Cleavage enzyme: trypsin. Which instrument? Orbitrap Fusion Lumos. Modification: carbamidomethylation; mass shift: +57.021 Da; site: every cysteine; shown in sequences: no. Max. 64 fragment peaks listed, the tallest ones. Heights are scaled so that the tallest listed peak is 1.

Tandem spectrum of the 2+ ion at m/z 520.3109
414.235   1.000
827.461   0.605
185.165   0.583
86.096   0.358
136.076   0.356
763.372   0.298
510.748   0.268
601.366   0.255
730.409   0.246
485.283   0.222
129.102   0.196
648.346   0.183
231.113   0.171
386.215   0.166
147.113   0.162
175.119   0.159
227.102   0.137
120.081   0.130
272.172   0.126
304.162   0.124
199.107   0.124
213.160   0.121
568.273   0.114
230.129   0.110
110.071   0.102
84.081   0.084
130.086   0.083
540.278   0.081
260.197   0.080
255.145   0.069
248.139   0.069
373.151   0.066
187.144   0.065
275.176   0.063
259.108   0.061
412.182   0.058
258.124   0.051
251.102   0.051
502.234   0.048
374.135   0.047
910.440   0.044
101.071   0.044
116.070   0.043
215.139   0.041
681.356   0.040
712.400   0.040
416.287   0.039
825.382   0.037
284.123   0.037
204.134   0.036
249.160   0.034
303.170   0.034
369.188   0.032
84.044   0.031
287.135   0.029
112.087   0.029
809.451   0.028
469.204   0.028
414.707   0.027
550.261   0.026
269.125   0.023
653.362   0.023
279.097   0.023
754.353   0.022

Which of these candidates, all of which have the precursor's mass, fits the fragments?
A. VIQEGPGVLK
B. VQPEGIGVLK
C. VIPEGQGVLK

(C)

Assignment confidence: confident, 99%
Matched peaks:
- y1 +K, 147.113
- y2 +L, 260.197
- y4 +GV, 416.287
- y6 +GQ, 601.366
- y7 +E, 730.409
- y8 +P, 827.461
- y8++, 414.235
- b2 +VI, 213.160
- b7, 681.356
- y1-H2O, 129.102
- y1-NH3, 130.086
- y7-H2O, 712.400
- y8-H2O, 809.451
- a2, 185.165
- a7, 653.362
- internal PE-CO, 199.107
- internal PE, 227.102
- internal PEG, 284.123
- internal PEGQ, 412.182
- internal PEGQG, 469.204
- internal PEGQGV, 568.273
- Imm-E-H2O, 84.044
- Imm-K-NH3, 84.081
- Imm-L/I, 86.096
- Imm-Q, 101.071
Apparently also in the isolation window: QFDYVNPR (2+, m/z 519.75): y1 175.119, y2 272.172, y3 386.215, y4 485.283, y5 648.346, y6 763.372, y7 910.440